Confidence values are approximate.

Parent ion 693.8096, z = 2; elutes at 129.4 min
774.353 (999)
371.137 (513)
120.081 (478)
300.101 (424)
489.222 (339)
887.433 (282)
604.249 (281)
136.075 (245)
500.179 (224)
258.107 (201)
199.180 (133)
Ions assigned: 489.22 = y4, 604.25 = y5, 774.35 = y7, 887.43 = y8, 300.10 = b3, 371.14 = b4, 500.18 = b5, 258.11 = GAE internal
Proposed peptides: {"C(+39.99)VGAELGLDC(+57.02)PGR": "leaning"}

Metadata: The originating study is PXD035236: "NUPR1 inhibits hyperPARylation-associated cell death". The origin of the sample is Homo sapiens. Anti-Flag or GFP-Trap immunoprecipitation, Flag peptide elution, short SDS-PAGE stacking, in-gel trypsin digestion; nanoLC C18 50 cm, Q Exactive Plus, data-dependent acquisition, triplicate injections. Recorded for this sample: strain: MiaPaCa-2; material: cell lysate immunoprecipitate; treatment: control (complete DMEM); time: 24 h; extract: anti-GFP immunoprecipitation (GFP-Trap). Enzymatic digestion was performed using trypsin. The fragmentation method was HCD, and the measurements were made on Q Exactive Plus.